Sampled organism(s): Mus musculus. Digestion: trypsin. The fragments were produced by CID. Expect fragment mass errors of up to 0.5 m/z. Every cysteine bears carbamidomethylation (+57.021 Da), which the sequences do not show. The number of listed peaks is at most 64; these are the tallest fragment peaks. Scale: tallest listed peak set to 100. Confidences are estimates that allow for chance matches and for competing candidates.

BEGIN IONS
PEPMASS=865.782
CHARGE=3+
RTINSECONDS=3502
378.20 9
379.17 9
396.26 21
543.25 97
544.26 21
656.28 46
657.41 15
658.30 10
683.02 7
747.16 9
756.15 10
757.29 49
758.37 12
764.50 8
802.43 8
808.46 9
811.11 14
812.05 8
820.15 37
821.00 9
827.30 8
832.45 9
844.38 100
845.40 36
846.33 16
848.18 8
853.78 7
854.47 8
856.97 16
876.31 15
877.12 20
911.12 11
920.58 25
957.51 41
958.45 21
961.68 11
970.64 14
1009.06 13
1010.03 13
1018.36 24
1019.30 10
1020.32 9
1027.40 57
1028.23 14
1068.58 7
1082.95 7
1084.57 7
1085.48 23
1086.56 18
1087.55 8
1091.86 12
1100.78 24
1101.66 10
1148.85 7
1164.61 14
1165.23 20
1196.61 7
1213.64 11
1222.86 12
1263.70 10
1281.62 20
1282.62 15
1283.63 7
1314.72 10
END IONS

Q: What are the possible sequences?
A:
- EAVEQFQK(+6)TDVTQQLSTLFQDK(+6) (0.99)

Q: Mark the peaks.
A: 396.26 = y3; 543.25 = y4; 656.28 = y5; 757.29 = y6; 844.38 = y7; 957.51 = y8; 1085.48 = y9; 1213.64 = y10; 1314.72 = y11; 1084.57 = y18^2+; 1148.85 = y19^2+; 832.45 = b7; 1281.62 = b11; 820.15 = b14^2+; 876.31 = b15^2+; 970.64 = b17^2+; 1027.40 = b18^2+; 1100.78 = b19^2+; 1164.61 = b20^2+; 378.20 = y3-H2O; 827.30 = y7-NH3; 1068.58 = y9-NH3; 1196.61 = y10-NH3; 683.02 = b12-H2O^2+; 911.12 = b16-H2O^2+; 544.26 = y4 isotope; 657.41 = y5 isotope; 758.37 = y6 isotope; 845.40 = y7 isotope; 958.45 = y8 isotope; 1086.56 = y9 isotope; 1282.62 = b11 isotope

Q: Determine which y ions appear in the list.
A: y3, y4, y5, y6, y7, y8, y9, y10, y11, y18 and y19.

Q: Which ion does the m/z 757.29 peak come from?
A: m/z 757.29, ion y6, the last 6 residues (TLFQDK), charge 1+.